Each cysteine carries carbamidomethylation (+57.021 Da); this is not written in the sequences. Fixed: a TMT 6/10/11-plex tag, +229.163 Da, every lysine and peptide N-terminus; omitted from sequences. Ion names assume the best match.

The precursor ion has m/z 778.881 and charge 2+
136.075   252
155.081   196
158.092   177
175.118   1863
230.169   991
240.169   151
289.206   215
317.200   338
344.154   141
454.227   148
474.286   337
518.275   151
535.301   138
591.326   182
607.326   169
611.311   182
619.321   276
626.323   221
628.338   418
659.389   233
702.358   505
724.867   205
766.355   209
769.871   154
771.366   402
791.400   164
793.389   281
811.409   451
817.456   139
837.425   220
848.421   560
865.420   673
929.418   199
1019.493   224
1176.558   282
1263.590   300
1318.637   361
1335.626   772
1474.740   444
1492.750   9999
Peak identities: 136.075 imm(Y) | 158.092 y1-NH3 | 175.118 y1 | 230.169 intact tag | 289.206 a1 | 317.200 b1 | 344.154 y3-NH3 | 454.227 internal PGIAD | 518.275 b4 | 591.326 a5 | 611.311 y6-NH3 | 619.321 b5 | 628.338 y6 | 702.358 b6-CH4SO | 766.355 b6 | 769.871 precursor-H2O++ | 791.400 y7 | 865.420 b7-CH4SO | 929.418 b7 | 1019.493 b9-CH4SO | 1176.558 y12-CH4SO | 1318.637 b12-CH4SO
Peptide matches:
* SGGSTM[Oxidation]YPGIADR: confident, 99%
Chemical formula: C62[13C]4H106N17[15N]O23S; Share of listed intensity explained: 35%; Observed mass: 1555.747 Da; Termini: one end was not made by the enzyme

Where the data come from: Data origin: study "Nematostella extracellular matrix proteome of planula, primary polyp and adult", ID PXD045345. Species: Nematostella vectensis. Sample conditions: material: decellularized mesoglea (extracellular matrix). Protease: trypsin. Spectrometer: Q Exactive.